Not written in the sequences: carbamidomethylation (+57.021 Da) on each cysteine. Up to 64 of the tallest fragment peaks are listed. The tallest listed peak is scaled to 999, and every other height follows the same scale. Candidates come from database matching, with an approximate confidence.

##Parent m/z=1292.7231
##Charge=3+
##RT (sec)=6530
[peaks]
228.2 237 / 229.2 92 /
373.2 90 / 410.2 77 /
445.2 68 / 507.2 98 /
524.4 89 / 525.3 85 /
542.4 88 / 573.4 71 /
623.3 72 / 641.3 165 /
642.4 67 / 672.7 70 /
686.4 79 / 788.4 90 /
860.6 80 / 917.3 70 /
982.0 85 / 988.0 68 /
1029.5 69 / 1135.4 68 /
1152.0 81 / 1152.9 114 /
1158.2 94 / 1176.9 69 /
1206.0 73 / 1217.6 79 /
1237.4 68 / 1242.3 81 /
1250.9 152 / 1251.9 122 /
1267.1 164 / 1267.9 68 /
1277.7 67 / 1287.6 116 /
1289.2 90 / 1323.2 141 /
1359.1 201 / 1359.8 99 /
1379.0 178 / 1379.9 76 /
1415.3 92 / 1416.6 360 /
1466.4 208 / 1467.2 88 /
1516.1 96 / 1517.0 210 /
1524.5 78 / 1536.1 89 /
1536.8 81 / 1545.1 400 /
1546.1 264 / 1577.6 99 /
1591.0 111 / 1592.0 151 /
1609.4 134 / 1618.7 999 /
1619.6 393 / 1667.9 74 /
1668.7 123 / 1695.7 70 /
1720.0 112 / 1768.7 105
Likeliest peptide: VQLSNVFGTVDAILDVEIQ(deam)DKPDKPTGPIVIEALLK
Confidence: 25%
Measured neutral mass: 3875.147 Da
Interpreted peaks: y30 2+ = 1618.7, y29 2+ = 1545.1, y26 2+ = 1416.6, b2 = 228.2, y25 2+ = 1359.1, y13 = 1379.0, b6 = 641.3, y23 2+ = 1267.1, y12 = 1250.9, y24 2+ = 1323.2, y30-H2O 2+ = 1609.4, y12 iso1 = 1251.9, y21 2+ = 1152.9, y15 = 1591.0, y33 2+ = 1768.7, y28 2+ = 1516.1, y3 = 373.2, b7 = 788.4, b5-H2O = 524.4, y29-H2O 2+ = 1536.1, b5 = 542.4, y18 2+ = 982.0, y6 = 686.4, b4-H2O = 410.2, y13 iso1 = 1379.9, y31 2+ = 1667.9, b6-H2O = 623.3, y5 = 573.4, b6 iso1 = 642.4

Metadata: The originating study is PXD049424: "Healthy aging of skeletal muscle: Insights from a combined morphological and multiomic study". Taxonomy: Homo sapiens. Recorded for this sample: material: skeletal muscle biopsy; clinical group: healthy (no neuromuscular disorder); extract: whole tissue protein lysate, tryptic digest. Digestion enzyme: trypsin. The instrument in this experiment was Orbitrap Fusion Lumos; ions were fragmented by HCD. Expect fragment mass errors of up to 0.5 m/z.